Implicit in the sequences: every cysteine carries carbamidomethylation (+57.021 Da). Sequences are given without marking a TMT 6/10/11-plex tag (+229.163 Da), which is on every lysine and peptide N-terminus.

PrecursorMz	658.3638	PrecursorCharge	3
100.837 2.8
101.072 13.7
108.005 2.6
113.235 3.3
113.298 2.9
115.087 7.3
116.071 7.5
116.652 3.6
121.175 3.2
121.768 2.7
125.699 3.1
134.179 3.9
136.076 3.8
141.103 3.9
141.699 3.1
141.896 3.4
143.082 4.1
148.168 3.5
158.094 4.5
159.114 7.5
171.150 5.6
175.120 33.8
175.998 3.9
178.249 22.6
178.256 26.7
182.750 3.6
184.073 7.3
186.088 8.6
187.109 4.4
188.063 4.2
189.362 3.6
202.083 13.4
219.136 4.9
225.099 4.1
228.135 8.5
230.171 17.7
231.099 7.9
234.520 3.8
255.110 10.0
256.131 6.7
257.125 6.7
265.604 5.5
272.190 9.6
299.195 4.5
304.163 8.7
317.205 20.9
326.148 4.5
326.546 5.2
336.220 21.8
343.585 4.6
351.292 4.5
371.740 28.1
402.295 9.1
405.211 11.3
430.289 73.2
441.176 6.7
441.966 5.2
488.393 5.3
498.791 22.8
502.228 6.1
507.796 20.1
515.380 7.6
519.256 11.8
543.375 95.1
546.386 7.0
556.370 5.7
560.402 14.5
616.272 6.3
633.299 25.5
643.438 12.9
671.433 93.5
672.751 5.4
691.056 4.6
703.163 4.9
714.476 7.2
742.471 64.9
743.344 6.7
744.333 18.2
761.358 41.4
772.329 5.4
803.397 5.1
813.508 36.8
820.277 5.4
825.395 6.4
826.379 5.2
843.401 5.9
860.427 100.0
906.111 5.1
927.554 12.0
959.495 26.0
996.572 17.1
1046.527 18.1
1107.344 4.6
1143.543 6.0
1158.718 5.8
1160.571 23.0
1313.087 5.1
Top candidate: SILQAANSVVQNNTER
Assignment confidence: 99%
Mods: only the fixed ones | Theoretical neutral mass: 1972.0541 Da | Error: +7.9 ppm | Explained intensity: 70% | Cleavages seen: 15 of 15 | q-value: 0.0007 | Source protein: ATP-dependent DNA helicase (Dhaf_1514, B8FP41) | Protein positions: 286-301 | Protein's organism: Desulfitobacterium hafniense | Stretches of unproven order: none
Interpreted peaks: immonium Q 101.072, internal-AA-CO 115.087, internal-AA 143.082, y1-NH3 158.094, internal-SV-CO 159.114, y1 175.120, internal-NS-H2O 184.073, internal-AN 186.088, internal-SV 187.109, internal-NS 202.083, internal-VQ 228.135, whole tag 230.171, internal-TE 231.099, internal-AAN 257.125, y2 304.163, b1 317.205, a2 402.295, y3 405.211, b2 430.289, y4-NH3 502.228, a3 515.380, y4 519.256, b3 543.375, y5-NH3 616.272, y5 633.299, a4 643.438, b4 671.433, a5 714.476, b5 742.471, y6-H2O 743.344, y6-NH3 744.333, y6 761.358, b6 813.508, y7-NH3 843.401, y7 860.427, b7 927.554, y8 959.495, b8-H2O 996.572, y9 1046.527, y10-NH3 1143.543, y10 1160.571

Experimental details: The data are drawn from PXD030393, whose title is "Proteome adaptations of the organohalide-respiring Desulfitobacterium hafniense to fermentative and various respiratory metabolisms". This sample is of Desulfitobacterium hafniense DCB-2 origin. Sample details: strain: DCB-2; material: cells; extract: OFF-Gel peptide fraction; fraction: 08. Proteolysis: trypsin. Fragment spectra were generated by HCD and measured on Orbitrap Fusion Lumos.